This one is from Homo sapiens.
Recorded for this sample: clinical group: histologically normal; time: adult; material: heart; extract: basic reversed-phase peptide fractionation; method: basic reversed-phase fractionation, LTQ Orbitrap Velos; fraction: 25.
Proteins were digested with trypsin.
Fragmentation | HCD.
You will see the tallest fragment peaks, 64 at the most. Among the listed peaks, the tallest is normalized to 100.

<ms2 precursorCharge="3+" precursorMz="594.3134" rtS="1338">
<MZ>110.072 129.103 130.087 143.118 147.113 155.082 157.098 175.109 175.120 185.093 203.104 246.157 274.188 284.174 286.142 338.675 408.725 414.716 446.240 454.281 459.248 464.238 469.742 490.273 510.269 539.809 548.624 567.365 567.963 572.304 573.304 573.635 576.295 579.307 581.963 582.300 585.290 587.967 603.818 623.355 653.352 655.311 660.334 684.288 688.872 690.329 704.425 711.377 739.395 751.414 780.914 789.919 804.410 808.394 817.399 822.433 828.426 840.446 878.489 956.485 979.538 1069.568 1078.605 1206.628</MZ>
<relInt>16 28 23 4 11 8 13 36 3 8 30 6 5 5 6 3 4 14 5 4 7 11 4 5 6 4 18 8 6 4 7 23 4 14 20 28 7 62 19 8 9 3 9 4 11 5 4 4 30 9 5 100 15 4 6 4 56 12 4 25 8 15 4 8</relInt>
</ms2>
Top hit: TTTTAVHIQPAQEQ(deam)VR
Probability: 50%
Other candidates: TTTTAVHIQPAQ(deam)EQVR [45%]
Too few site-determining ions to place the modification firmly.
Protein: Titin (TTN, Q8WZ42); Location: 453-468; Protein's organism: Homo sapiens; Observed mass: 1779.918 Da
Annotation for the first candidate: 110.07: Imm-H, 175.11: a2, 175.12: y1, 185.09: b2-H2O, 203.10: b2, 274.19: y2, 286.14: b3-H2O, 414.72: y7++, 469.74: y8-H2O++, 603.82: y10++, 653.35: y11++, 660.33: y5, 688.87: y12++, 739.40: y13++, 780.91: y14-H2O++, 789.92: y14++, 828.43: y7, 840.45: y15++, 956.49: y8, 1069.57: y9, 1206.63: y10